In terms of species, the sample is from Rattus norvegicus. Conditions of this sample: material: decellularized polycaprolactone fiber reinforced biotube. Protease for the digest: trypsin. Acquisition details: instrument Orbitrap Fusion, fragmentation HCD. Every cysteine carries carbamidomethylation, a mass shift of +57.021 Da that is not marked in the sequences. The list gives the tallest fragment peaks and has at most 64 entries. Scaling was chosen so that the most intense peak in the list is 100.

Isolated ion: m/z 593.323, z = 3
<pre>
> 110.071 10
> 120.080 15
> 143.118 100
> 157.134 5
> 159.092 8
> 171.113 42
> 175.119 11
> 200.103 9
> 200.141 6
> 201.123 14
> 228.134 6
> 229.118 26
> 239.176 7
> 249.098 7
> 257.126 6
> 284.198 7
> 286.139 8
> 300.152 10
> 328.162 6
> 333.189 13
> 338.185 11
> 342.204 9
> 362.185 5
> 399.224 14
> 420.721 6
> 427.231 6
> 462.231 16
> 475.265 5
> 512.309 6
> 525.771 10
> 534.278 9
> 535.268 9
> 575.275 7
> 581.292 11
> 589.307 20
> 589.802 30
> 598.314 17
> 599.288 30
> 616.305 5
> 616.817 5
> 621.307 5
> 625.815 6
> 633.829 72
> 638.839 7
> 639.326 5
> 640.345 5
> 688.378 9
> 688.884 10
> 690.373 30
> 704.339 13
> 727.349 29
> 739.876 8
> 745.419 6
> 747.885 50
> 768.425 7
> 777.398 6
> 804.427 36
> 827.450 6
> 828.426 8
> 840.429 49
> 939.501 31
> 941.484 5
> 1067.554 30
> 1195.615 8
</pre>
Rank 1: GLLDLAQQVLQHEGTR
Confidence in the match: 0.99
Modified residues: none | Elemental formula: C76H128N24O25 | Matched intensity: 78% | Backbone bonds with an ion: 13 of 15 | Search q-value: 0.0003 | Taxon: Rattus norvegicus | Measured neutral mass: 1776.947 Da
Fragment ions:
<pre>
> 110.071 10 (H immonium)
> 120.080 15 (?)
> 143.118 100 (a2)
> 157.134 5 (?)
> 159.092 8 (?)
> 171.113 42 (b2)
> 175.119 11 (y1)
> 200.103 9 (internal-AQ)
> 200.141 6 (internal-QV-CO)
> 201.123 14 (internal-LD-CO)
> 228.134 6 (internal-QV)
> 229.118 26 (internal-LD)
> 239.176 7 (?)
> 249.098 7 (?)
> 257.126 6 (internal-QQ)
> 284.198 7 (b3)
> 286.139 8 (?)
> 300.152 10 (y5^2+)
> 328.162 6 (internal-AQQ)
> 333.189 13 (y3)
> 338.185 11 (?)
> 342.204 9 (internal-LLD)
> 362.185 5 (?)
> 399.224 14 (b4)
> 420.721 6 (y7^2+)
> 427.231 6 (internal-AQQV)
> 462.231 16 (y4)
> 475.265 5 (?)
> 512.309 6 (b5)
> 525.771 10 (y9-NH3^2+)
> 534.278 9 (y9^2+)
> 535.268 9 (?)
> 575.275 7 (?)
> 581.292 11 (?)
> 589.307 20 (y10-H2O^2+)
> 589.802 30 (y10-NH3^2+)
> 598.314 17 (y10^2+)
> 599.288 30 (y5)
> 616.305 5 (?)
> 616.817 5 (?)
> 621.307 5 (?)
> 625.815 6 (?)
> 633.829 72 (y11^2+)
> 638.839 7 (?)
> 639.326 5 (?)
> 640.345 5 (?)
> 688.378 9 (?)
> 688.884 10 (?)
> 690.373 30 (y12^2+)
> 704.339 13 (?)
> 727.349 29 (y6)
> 739.876 8 (?)
> 745.419 6 (?)
> 747.885 50 (y13^2+)
> 768.425 7 (?)
> 777.398 6 (?)
> 804.427 36 (y14^2+)
> 827.450 6 (?)
> 828.426 8 (?)
> 840.429 49 (y7)
> 939.501 31 (y8)
> 941.484 5 (?)
> 1067.554 30 (y9)
> 1195.615 8 (y10)
</pre>